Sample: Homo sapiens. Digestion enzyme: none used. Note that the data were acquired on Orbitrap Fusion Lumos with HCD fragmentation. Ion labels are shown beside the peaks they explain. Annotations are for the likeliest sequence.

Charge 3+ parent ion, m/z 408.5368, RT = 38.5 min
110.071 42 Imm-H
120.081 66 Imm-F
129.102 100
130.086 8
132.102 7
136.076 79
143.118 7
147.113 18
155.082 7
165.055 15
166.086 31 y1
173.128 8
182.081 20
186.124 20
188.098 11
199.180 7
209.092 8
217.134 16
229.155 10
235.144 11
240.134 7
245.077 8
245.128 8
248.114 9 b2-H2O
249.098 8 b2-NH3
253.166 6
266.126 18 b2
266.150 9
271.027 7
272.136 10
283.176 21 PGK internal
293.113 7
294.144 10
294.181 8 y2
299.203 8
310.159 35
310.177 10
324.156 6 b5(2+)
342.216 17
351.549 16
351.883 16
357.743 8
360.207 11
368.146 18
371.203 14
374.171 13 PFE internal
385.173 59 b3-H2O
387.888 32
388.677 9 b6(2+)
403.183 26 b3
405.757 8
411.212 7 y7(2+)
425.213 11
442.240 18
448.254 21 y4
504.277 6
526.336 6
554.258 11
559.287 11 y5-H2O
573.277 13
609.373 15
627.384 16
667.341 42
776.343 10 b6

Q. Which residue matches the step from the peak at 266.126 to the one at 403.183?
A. With a residue mass of 137.059, histidine (H) matches the gap of 137.057.

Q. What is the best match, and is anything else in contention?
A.
  HQHPFEPGKF [firm, 99%]